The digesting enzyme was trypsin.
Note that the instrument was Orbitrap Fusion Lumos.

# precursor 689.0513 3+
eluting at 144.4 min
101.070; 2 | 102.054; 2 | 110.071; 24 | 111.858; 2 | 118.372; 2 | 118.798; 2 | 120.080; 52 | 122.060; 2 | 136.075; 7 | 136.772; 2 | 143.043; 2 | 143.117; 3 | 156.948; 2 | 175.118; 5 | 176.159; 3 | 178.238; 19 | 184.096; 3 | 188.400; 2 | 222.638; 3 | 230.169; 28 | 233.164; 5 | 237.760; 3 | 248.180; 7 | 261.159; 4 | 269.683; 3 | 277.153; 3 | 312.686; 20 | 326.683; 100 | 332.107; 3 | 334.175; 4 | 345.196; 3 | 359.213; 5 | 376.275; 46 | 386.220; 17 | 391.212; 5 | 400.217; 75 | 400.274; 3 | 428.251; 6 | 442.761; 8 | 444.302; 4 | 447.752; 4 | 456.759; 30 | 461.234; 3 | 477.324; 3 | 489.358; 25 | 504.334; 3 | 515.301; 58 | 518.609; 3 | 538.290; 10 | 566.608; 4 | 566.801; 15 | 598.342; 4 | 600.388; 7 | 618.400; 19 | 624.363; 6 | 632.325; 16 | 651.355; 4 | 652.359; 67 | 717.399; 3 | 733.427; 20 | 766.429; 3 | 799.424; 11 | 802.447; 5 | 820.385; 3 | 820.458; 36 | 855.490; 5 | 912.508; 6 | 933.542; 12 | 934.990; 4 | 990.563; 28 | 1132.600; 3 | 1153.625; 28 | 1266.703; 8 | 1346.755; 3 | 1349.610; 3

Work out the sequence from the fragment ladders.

With m/z 689.0513 and charge 3+, the precursor has a neutral mass of 2064.132 Da.

Reading the y ions from the C-terminus, with water plus a proton (19.018) as the start:
y1 376.275: +357.257 = K(+229.16)
y2 489.358: +113.083 = L/I
y3 618.400: +129.042 = E
y4 733.427: +115.027 = D
y5 820.458: +87.031 = S
y6 933.542: +113.084 = L/I
y7 990.563: +57.021 = G
y8 1153.625: +163.062 = Y
y9 1266.703: +113.078 = L/I
Delta mass, final y ion to intact peptide (MH+): 798.44 = a stretch of undetermined residues

b fragments, read from the N-terminus, starting with one proton (1.007):
b2 400.274: +399.267 = possibly A + V, or G + L/I, after taking off the terminal +229.16 (order not shown)
b3 515.301: +115.027 = D
b4 652.359: +137.058 = H
b5 799.424: +147.065 = F
b6 912.508: +113.084 = L/I
b8 1132.600: +220.092 = possibly G + Y (order not shown)

Partial sequence: (399.267 Da)DHFLYGLSDELK(tmt). L stands for leucine or isoleucine, which have the same mass.

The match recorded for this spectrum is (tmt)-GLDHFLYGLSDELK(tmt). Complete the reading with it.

(tmt)-GL accounts for the 399.267 gap (calc. 399.268).
Its calculated mass is 2064.130 Da, and the precursor gives 2064.132.

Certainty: very strong
Ions assigned: 102.054 is imm E; 110.071 is imm H; 120.080 is imm F; 136.075 is imm Y; 230.169 is tag ion; 233.164 is internal FL-CO; 261.159 is internal FL; 277.153 is internal LY; 326.683 is b4^2; 332.107 is internal SDE; 334.175 is internal LYG; 376.275 is y1; 391.212 is b5-H2O^2; 400.217 is b5^2; 400.274 is b2; 447.752 is b6-H2O^2; 456.759 is b6^2; 489.358 is y2; 515.301 is b3; 538.290 is b7^2; 566.801 is b8^2; 600.388 is y3-H2O; 618.400 is y3; 624.363 is a4; 652.359 is b4; 733.427 is y4; 799.424 is b5; 802.447 is y5-H2O; 820.458 is y5; 912.508 is b6; 933.542 is y6; 990.563 is y7; 1132.600 is b8; 1153.625 is y8; 1266.703 is y9